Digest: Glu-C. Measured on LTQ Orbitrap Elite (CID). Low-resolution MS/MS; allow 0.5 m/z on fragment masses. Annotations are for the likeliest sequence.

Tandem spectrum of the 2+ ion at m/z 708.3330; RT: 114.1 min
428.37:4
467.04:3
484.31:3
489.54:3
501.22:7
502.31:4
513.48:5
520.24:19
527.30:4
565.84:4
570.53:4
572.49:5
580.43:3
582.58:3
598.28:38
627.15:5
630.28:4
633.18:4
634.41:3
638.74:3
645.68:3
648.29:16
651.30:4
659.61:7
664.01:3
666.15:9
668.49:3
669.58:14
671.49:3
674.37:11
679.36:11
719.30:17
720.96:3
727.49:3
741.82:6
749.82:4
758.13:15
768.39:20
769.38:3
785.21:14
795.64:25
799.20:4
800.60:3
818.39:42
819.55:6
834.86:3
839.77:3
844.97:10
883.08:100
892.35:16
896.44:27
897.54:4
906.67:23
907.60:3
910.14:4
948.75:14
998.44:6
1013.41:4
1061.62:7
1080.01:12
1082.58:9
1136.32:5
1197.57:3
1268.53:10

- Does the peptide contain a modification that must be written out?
  No modification to report.

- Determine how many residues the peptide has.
  Length: 13 residues.

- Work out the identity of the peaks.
  y7 818.39
b6 598.28
b9 896.44
b8 768.39
y4 520.24
y6 719.30
y5 648.29
b7-18 679.36
b12 1268.53
b10 1082.58
y9 1061.62
y7 M+1 819.55
b9 M+1 897.54
y5-18 630.28
b11 1197.57
b8 M+1 769.38

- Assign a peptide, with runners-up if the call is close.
  GLPSGWVAQWDAE
Confidence: confident, 98%